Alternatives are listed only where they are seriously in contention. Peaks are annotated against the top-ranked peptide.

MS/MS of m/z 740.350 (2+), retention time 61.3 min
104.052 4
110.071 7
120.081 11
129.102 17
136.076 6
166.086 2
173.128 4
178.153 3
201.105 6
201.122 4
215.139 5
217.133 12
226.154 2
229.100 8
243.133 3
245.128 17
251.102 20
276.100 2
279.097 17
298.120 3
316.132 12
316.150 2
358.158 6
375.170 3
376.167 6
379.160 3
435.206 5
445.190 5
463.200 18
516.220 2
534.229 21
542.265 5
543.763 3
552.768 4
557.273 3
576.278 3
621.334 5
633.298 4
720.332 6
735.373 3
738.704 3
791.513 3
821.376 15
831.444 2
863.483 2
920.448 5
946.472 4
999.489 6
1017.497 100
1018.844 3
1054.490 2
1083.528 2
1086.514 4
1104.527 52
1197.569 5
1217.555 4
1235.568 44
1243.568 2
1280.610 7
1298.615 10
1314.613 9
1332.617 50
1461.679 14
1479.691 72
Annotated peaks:
534.229 y5
633.298 y6
720.332 y7
821.376 y8
920.448 y9
1017.497 y10
1104.527 y11
552.768 y11^2+
1235.568 y12
1332.617 y13
245.128 b2
376.167 b3
463.200 b4
946.472 b9
1083.528 b10
542.265 b10^2+
1197.569 b12
1298.615 b13
379.160 y4-H2O
516.220 y5-H2O
999.489 y10-H2O
1086.514 y11-H2O
543.763 y11-H2O^2+
1217.555 y12-H2O
1314.613 y13-H2O
358.158 b3-H2O
445.190 b4-H2O
1280.610 b13-H2O
217.133 a2
435.206 a4
1479.691 parent
173.128 internal VT-CO
201.105 internal PM-CO
201.122 internal VT
229.100 internal PM
298.120 internal PMS-H2O
316.132 internal PMS
621.334 internal PVTSVH
104.052 imm M
110.071 imm H
120.081 imm F
136.076 imm Y
Suggested sequence: FPMSPVTSVHGGTY 0.99
Theoretical neutral mass: 1478.6864 Da
Matched intensity: 83%
Backbone bonds with an ion: 12 of 13
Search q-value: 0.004
Protein match: Leukocyte immunoglobulin-like receptor subfamily B member 4 (LILRB4, Q8NHJ6)
Position in protein: 180-193
Residues the ladder does not order: none

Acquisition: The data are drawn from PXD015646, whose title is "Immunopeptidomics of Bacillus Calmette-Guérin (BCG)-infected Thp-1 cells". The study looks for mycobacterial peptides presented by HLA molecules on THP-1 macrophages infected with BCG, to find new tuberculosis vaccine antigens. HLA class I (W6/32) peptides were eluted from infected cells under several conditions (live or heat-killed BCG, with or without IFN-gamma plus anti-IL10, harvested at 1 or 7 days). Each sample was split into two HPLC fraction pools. Recorded for this sample: organism: Homo sapiens infected with Mycobacterium bovis BCG; strain: THP-1; material: macrophage-like cells (PMA-differentiated); treatment: infection with BCG-GFP; extract: HLA class I-bound peptides (W6/32 immunoprecipitation); fraction: pooled even HPLC fractions. Enzyme: none (no digestion step). The peptides were measured on Orbitrap Fusion Lumos.